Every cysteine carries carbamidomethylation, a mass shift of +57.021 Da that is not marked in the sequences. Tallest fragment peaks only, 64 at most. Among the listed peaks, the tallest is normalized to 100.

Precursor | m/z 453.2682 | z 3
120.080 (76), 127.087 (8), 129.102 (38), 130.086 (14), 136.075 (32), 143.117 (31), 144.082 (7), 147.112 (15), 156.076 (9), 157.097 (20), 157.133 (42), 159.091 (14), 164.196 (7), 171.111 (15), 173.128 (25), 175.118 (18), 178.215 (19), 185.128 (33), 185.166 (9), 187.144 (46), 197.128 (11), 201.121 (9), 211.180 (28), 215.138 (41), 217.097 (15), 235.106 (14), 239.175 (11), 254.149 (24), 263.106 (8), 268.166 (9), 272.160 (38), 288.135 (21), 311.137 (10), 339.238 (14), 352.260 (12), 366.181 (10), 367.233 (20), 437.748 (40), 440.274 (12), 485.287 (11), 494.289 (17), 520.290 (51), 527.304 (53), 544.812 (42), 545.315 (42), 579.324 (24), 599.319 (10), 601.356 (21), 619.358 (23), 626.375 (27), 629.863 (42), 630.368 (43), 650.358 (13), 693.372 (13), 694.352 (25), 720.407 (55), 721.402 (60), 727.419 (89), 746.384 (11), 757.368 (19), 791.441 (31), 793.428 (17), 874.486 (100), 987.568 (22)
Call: VGITLFTVSHRK (firm, 99%)
Molecular formula: C62H104N18O16
Mass error: -3.7 ppm
Share of listed intensity explained: 47%
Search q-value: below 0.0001
Measured neutral mass: 1356.783 Da
Peak annotations: 120.080 -> imm(F); 129.102 -> a2+; 130.086 -> y1-NH3+; 147.112 -> y1+; 157.097 -> b2+; 254.149 -> int. GIT-H2O; 272.160 -> int. GIT; 437.748 -> y7++; 440.274 -> y3+; 485.287 -> y8-H2O++; 494.289 -> y8++; 527.304 -> y4+; 544.812 -> y9++; 545.315 -> y9++ iso1; 601.356 -> y10++; 626.375 -> y5+; 629.863 -> y11++; 630.368 -> y11++ iso1; 727.419 -> y6+; 874.486 -> y7+; 987.568 -> y8+
Probably co-isolated: LATVMLTR (2+), giving 175.118 -> y1+; 185.128 -> b2+; 520.290 -> y4+; 619.358 -> y5+; 720.407 -> y6+; 791.441 -> y7+

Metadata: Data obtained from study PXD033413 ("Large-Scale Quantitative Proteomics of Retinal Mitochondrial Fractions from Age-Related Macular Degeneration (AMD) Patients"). Sample source (organism): Homo sapiens. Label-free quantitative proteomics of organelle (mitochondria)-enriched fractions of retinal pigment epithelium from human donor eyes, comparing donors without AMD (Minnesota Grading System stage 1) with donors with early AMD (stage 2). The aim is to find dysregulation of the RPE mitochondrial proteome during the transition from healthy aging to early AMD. Conditions of this sample: material: retinal pigment epithelium, organelle-enriched fraction; clinical group: no AMD (Minnesota Grading System stage 1). The peptides result from digestion with trypsin. Instrument used: Orbitrap Fusion Lumos.